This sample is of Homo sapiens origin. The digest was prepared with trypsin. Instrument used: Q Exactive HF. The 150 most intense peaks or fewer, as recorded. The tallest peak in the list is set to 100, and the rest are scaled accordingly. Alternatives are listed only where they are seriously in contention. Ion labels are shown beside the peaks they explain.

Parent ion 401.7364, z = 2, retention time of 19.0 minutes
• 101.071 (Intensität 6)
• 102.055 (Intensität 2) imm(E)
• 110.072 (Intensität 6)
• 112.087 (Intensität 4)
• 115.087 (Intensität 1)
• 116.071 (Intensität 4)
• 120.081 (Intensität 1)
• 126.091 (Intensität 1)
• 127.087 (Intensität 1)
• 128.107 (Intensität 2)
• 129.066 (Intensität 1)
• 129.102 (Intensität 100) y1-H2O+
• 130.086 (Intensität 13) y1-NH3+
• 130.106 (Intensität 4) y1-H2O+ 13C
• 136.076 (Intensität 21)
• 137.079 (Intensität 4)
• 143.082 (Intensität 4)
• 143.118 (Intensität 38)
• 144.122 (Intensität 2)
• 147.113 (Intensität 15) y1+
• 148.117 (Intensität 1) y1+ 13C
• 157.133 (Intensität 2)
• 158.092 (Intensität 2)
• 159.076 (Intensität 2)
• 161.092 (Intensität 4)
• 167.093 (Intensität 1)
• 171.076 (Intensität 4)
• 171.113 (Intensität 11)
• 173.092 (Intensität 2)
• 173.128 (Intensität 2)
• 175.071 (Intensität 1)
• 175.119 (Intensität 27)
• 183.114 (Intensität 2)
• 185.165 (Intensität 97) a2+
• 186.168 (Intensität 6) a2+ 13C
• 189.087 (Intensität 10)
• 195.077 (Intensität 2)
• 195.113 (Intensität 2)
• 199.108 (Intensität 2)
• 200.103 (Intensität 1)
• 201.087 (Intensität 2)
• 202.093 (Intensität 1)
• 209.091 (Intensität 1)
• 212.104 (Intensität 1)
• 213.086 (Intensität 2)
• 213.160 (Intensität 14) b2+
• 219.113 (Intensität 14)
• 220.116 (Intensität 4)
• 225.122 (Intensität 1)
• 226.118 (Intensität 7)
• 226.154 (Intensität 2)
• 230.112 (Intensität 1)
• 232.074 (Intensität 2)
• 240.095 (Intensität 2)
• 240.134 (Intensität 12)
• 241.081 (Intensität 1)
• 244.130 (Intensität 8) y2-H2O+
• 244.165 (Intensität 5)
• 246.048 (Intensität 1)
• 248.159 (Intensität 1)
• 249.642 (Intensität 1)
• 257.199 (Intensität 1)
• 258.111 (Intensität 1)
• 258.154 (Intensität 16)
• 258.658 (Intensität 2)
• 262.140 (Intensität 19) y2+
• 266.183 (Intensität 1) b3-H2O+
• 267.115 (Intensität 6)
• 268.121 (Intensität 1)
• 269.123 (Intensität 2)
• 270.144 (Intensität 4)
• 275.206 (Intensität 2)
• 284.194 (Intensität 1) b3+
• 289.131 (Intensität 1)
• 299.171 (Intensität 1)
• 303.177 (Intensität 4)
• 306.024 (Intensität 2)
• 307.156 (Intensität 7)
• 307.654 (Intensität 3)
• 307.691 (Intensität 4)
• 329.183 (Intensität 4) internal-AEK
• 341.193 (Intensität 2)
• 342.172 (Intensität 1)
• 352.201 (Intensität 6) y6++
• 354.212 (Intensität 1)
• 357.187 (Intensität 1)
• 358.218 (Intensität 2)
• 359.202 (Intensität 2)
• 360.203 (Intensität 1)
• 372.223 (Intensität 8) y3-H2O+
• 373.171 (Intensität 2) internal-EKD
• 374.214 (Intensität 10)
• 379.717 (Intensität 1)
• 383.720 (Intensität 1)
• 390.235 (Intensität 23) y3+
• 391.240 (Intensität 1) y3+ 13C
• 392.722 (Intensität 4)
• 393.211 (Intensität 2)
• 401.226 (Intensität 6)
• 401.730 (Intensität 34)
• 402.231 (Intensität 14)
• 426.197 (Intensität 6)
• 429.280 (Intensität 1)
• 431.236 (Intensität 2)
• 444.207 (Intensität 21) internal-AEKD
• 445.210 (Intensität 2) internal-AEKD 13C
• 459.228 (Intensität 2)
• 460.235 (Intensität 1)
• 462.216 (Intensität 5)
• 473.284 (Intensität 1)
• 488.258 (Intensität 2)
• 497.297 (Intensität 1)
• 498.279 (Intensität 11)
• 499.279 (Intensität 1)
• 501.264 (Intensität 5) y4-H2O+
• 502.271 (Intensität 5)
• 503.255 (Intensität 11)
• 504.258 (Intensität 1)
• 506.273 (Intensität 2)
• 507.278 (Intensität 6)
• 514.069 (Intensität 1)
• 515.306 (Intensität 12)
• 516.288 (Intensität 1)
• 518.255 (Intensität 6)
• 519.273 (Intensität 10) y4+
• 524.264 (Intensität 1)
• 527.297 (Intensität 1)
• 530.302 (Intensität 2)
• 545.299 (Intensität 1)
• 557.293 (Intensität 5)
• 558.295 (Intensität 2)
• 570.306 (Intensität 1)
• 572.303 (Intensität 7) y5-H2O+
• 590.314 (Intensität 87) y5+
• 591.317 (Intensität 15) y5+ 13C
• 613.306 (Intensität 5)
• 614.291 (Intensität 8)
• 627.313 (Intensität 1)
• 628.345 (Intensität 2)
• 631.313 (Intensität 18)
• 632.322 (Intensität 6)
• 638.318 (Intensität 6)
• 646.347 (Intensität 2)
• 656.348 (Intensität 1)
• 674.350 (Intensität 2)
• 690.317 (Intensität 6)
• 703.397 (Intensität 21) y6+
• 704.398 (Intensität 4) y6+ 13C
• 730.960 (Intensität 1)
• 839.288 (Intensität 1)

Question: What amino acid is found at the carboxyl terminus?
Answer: That is lysine (K).

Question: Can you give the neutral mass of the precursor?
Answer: Taking the proton mass 1.00728 off the m/z and then multiplying by 2 gives 801.458 Da.

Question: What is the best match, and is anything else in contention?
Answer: {"VIAEKDK": "99%"}

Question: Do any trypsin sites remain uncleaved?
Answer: 1; cleavage was missed after K5.

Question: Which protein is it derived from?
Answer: Kinectin (KTN1, Q86UP2), residues 608 to 614; it is shared, with other genes numbering 1.

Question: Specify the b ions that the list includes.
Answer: b2 and b3.

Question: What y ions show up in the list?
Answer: y1, y2, y3, y4, y5 and y6.